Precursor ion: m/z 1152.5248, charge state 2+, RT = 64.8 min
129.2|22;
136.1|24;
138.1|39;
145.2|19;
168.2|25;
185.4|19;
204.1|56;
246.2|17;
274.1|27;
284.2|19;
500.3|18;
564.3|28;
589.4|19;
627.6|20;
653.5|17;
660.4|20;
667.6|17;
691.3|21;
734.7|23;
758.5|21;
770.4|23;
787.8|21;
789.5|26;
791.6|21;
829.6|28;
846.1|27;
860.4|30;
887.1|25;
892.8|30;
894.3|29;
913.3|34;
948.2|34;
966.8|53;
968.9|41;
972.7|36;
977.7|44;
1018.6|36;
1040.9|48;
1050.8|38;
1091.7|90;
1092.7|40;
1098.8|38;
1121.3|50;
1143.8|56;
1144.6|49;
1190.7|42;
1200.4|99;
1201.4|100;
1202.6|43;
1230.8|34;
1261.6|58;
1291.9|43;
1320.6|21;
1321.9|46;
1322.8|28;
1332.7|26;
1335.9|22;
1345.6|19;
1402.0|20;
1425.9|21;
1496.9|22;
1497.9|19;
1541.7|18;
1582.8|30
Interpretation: SDAVDSFSYAAVFDGHAGSSSVK
Assignment confidence: good, 90%
Not ruled out: none
Mods: none
Precursor mass error: +0.4 ppm
Share of listed intensity explained: 28%
Stretches of unproven order: S1-A3, D5-F7, S8-Y9, F13-D14, G15-A17, G18-K23
Fragment assignments:
ion	m/z
y1-H2O	129.2
immonium Y	136.1
y2 or a3	246.2
b3	274.1
y6	564.3
b8-H2O	791.6
y9	829.6
y19^2	966.8
b9	972.7
y11	1091.7
y11 iso1	1092.7
prec-H2O^2	1143.8
y12	1190.7
y13	1261.6
y14	1332.7
y16	1582.8

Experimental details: Organism: Arabidopsis thaliana. Conditions of this sample: material: seedlings; time: 10 days old. Protease for the digest: trypsin. Mass spectrometer: Orbitrap Fusion. The fragment scans are low resolution (about ±0.5 m/z).